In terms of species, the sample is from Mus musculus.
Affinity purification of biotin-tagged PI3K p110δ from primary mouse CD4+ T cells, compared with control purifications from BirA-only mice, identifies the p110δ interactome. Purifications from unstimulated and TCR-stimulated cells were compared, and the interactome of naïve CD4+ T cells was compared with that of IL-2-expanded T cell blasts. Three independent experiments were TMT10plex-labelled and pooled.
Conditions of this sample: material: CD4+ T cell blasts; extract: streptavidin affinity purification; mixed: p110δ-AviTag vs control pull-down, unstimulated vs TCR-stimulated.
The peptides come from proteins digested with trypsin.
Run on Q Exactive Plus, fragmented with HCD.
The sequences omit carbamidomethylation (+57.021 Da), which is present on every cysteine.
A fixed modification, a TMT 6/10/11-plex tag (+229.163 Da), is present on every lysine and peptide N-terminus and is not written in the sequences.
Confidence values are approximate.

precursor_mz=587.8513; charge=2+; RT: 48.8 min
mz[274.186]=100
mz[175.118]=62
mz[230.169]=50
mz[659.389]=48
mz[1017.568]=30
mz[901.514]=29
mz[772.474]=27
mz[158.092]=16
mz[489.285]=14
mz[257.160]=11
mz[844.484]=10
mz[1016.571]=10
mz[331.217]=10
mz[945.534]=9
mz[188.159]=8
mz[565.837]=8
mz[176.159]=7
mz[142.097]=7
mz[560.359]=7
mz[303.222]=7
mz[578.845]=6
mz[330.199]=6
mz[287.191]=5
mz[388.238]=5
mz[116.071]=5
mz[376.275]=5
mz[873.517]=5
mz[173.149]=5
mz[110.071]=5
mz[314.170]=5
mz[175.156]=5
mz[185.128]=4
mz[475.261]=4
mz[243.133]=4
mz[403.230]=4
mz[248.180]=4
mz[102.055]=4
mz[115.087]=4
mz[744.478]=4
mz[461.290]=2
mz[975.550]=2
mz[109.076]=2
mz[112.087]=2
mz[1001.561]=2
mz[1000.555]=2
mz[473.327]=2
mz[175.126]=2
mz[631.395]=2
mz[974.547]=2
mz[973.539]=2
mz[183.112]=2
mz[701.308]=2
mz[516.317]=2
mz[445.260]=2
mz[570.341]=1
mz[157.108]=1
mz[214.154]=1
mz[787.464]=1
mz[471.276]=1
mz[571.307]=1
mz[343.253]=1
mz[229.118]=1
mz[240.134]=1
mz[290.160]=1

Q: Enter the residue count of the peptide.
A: 9 amino acid residues.

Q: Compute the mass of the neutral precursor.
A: Using (m/z − 1.00728) × 2, the mass is 1173.688 Da.

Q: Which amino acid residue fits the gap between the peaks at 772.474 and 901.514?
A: Observed 129.040, residue mass 129.043, matched to glutamate (E).

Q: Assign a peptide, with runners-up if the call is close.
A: TGTVALEVR (99%)

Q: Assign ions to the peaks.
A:
102.06,immonium E
112.09,immonium R-NH3
157.11,y1-H2O
158.09,y1-NH3
175.12,y1
185.13,AL internal
229.12,EV internal
230.17,cleaved tag
243.13,LE internal
257.16,y2-NH3
274.19,y2
303.22,a1
314.17,ALE internal
331.22,b1
388.24,b2
403.23,y3
461.29,a3
471.28,b3-H2O
489.29,b3
516.32,y4
570.34,b4-H2O
578.85,parent-H2O^2
631.40,a5
659.39,b5
744.48,a6
772.47,b6
787.46,y7
844.48,y8
873.52,a7
901.51,b7

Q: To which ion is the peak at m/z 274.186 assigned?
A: The ion y2 gives the peak at m/z 274.186; it corresponds to the last 2 residues (VR), charge 1+.

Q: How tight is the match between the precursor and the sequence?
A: The expected m/z is 587.8533, making the error -3.4 ppm.

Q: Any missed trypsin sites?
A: Zero missed sites.